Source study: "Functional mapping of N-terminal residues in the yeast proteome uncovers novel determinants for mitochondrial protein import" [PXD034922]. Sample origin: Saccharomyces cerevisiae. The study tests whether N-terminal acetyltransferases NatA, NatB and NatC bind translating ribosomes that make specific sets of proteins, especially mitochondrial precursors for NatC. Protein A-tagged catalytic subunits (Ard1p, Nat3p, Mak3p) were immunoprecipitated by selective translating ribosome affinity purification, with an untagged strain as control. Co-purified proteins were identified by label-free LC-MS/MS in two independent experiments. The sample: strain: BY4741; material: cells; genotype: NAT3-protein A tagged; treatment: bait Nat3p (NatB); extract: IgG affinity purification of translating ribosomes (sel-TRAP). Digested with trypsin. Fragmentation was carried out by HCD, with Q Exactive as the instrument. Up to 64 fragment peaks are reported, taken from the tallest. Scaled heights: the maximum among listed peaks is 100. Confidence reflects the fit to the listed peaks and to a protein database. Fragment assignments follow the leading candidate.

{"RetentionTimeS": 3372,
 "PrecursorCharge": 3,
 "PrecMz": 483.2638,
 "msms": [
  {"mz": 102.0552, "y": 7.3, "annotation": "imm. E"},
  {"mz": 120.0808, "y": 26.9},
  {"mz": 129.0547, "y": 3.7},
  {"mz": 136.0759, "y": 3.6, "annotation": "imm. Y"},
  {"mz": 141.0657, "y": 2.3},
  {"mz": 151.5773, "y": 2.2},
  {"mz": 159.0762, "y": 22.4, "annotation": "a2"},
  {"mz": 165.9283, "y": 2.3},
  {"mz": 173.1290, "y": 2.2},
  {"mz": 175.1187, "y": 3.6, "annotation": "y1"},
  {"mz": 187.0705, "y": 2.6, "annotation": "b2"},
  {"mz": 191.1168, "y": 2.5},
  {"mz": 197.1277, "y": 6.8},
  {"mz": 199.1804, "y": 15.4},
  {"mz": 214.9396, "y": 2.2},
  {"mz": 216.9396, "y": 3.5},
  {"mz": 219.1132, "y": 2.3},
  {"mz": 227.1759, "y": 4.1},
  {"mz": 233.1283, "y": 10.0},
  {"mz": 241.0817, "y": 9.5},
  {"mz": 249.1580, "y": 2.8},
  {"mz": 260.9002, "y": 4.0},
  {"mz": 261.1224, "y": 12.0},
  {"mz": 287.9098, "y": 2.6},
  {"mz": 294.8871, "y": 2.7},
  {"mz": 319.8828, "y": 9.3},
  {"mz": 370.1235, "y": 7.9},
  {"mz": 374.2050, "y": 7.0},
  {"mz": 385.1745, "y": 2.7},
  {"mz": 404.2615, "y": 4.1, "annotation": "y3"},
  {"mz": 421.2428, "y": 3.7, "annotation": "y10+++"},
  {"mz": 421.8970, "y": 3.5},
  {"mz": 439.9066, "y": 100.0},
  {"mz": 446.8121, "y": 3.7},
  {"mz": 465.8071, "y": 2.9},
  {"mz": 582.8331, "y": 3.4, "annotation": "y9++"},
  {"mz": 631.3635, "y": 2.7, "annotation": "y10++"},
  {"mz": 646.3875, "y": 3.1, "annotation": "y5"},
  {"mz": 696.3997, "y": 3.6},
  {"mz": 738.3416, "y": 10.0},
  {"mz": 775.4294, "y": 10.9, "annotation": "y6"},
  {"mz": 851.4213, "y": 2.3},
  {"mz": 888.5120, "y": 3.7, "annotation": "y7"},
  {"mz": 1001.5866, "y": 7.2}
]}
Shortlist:
* DAPYLIEEITKR	almost certain, 99%
Mods: none; Chemical formula: C65H106N16O21; Calculated monoisotopic mass: 1446.7718 Da; Bond coverage: 7 of 11; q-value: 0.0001; Source protein: Superkiller protein 3 (SKI3, P17883); Location: 1338-1349; Species: Saccharomyces cerevisiae; Observed mass: 1446.770 Da; Residues whose order the peaks leave open: D1-A2, Y4-L5, E8-I9, T10-K11